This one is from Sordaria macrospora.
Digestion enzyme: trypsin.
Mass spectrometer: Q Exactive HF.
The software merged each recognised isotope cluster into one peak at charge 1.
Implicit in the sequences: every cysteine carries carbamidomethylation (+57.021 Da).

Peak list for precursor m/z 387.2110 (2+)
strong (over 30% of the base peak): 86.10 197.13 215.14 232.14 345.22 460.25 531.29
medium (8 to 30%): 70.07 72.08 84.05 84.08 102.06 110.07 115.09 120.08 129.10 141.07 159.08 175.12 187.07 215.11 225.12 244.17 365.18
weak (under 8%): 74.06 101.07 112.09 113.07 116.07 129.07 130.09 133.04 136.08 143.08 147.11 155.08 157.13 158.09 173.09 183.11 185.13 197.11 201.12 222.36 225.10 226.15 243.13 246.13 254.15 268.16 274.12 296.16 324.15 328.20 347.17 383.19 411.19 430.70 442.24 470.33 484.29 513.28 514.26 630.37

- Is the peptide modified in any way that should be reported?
  No, nothing to report.

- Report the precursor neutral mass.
  Neutral mass = 2 × (m/z − 1.00728) = 772.407 Da.

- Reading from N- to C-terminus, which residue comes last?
  It is arginine (R).

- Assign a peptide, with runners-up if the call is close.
  ELADLGR - very high, 99%

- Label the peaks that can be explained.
  y1 (175.12), y2 (232.14), y3 (345.22), y4 (460.25), y5 (531.29), b2 (243.13), y1-NH3 (158.09), y2-NH3 (215.11), y3-NH3 (328.20), y4-H2O (442.24), y5-H2O (513.28), y5-NH3 (514.26), b2-H2O (225.12), b3-H2O (296.16), b4-H2O (411.19), a1 (102.06), a2 (215.14), internal LA-CO (157.13), internal AD-CO (159.08), internal LA (185.13), internal AD (187.07), imm E-H2O (84.05), imm L/I (86.10), imm R-NH3 (112.09)

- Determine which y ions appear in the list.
  y1, y2, y3, y4 and y5.

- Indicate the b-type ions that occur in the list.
  b2.

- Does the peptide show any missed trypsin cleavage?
  Count: 0.